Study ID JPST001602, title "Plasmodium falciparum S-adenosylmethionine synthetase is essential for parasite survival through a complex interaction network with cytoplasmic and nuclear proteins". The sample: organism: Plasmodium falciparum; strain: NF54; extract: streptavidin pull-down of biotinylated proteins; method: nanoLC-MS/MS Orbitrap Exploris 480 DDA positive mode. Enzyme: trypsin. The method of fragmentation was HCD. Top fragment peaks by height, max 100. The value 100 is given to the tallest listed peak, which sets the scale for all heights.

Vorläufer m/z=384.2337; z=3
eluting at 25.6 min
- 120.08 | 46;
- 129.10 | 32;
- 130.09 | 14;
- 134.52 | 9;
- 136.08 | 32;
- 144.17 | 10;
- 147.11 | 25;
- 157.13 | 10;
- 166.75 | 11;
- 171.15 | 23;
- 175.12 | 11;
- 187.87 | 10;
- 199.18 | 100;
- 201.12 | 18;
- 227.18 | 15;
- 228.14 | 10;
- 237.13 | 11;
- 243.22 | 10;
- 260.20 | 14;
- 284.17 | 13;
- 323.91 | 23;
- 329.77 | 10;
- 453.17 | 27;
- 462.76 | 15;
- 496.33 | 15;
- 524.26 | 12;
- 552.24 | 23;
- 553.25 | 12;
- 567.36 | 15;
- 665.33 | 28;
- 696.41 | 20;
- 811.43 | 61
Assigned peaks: 147.11 [y1+] | 260.20 [y2+] | 496.33 [y4+] | 567.36 [y5+] | 696.41 [y6+] | 811.43 [y7+] | 462.76 [y8++] | 227.18 [b2+] | 129.10 [y1-H2O+] | 130.09 [y1-NH3+] | 199.18 [a2+] | 237.13 [int(HV)] | 453.17 [int(DEAH)]
Top candidate: IIIDEAHVIK
Assignment confidence: 99%
PTMs: none; Intensity explained: 53%; Backbone bonds with an ion: 7 of 9; Observed mass: 1149.679 Da; Order taken from the database: H7-V8